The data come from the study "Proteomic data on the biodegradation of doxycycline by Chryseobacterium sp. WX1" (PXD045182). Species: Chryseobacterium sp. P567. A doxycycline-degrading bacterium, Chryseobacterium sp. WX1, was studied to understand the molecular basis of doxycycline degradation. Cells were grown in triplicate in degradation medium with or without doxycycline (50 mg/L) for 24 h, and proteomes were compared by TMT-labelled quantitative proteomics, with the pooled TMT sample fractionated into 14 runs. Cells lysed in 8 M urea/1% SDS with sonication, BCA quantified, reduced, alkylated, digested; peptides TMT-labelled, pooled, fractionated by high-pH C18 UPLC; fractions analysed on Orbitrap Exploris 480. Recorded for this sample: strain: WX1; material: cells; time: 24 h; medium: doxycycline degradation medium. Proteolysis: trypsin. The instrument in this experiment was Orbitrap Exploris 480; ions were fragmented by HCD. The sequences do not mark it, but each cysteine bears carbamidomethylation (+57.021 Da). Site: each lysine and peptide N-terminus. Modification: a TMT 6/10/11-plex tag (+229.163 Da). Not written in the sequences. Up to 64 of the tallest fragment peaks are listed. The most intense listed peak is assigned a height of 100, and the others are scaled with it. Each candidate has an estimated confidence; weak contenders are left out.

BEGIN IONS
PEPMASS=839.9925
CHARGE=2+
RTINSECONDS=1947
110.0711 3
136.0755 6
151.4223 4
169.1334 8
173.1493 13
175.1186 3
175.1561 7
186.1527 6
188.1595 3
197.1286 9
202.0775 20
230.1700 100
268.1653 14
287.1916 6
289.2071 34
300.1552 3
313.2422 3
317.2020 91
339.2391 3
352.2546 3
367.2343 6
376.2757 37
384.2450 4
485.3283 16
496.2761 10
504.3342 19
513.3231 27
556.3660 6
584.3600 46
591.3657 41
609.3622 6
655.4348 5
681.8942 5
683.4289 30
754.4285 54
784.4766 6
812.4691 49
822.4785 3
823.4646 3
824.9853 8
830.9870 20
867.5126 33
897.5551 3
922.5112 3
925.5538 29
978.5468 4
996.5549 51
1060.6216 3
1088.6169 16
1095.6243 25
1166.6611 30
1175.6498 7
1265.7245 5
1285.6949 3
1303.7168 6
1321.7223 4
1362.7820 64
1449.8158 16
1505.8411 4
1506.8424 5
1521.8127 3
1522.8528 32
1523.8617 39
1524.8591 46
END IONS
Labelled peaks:
immonium Y 136.0755
int(PV-CO) 169.1334
int(PV) 197.1286
intact tag 230.1700
int(PVA) 268.1653
a1 289.2071
int(AVE) 300.1552
b1 317.2020
int(PVAV) 367.2343
y1 376.2757
a3 485.3283
int(PVAVE) 496.2761
y2 504.3342
b3 513.3231
a4 556.3660
b4 584.3600
y3 591.3657
int(PVAVEI) 609.3622
a5 655.4348
y10²⁺ 681.8942
b5 683.4289
y4 754.4285
a6 784.4766
b6 812.4691
precursor-H2O²⁺ 830.9870
y5 867.5126
a7 897.5551
b7 925.5538
y6-H2O 978.5468
y6 996.5549
a8 1060.6216
b8 1088.6169
y7 1095.6243
y8 1166.6611
b9 1175.6498
y9 1265.7245
b10-H2O 1285.6949
b10 1303.7168
y10 1362.7820
Best match: SPVAVEIYSQK - very high
Modifications: only the fixed ones; Calculated monoisotopic mass: 1677.9707 Da; Precursor error: -0.2 ppm; Cleavages seen: 10 of 10; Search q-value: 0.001; Neutral mass: 1677.970 Da; Order not shown by the fragments: none